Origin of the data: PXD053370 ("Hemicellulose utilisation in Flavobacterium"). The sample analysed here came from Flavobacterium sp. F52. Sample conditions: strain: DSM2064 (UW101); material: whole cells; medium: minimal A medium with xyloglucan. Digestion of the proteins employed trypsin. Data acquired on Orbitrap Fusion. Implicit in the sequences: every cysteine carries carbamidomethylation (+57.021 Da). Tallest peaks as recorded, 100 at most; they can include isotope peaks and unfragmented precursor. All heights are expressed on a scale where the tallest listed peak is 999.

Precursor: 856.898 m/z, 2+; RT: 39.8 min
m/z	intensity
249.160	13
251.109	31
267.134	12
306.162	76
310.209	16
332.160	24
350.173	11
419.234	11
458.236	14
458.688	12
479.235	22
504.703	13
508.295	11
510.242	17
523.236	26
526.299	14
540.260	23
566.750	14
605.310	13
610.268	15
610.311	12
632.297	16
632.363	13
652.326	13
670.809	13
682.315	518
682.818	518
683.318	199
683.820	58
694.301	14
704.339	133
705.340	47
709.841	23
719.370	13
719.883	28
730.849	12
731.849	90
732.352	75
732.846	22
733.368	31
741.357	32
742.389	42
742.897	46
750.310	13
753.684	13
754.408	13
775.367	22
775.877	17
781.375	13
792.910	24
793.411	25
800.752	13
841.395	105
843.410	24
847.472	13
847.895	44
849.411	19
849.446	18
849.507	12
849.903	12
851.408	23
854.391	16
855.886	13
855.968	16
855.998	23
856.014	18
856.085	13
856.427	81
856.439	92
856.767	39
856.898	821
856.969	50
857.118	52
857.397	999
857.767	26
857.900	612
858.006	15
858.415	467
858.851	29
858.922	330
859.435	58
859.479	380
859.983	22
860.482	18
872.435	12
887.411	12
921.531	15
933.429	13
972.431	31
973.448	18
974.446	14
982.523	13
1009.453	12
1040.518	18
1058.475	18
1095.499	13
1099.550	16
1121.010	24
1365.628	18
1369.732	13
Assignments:
306.162	y2
704.339	y6
841.395	y7
972.431	y8
682.315	y11(2+)
731.849	y12(2+)
775.367	y13(2+)
350.173	b3
741.357	b6
1009.453	b8
332.160	b3-H2O
854.391	b7-H2O
847.895	p-H2O(2+)
856.898	p(2+)
523.236	int(PFFM)
682.818	y11(2+)+i
683.318	y11(2+)+2i
683.820	y11(2+)+3i
705.340	y6+i
732.352	y12(2+)+i
857.397	p(2+)+i
857.900	p(2+)+2i
Candidate sequences:
1. YSVPFFMHPVSDMR - 99%
Mods: none; Formula: C79H113N19O20S2; Matched intensity: 62%; Cleavages seen: 7 of 13; Order taken from the database: P4-F6, P9-D12, M13-R14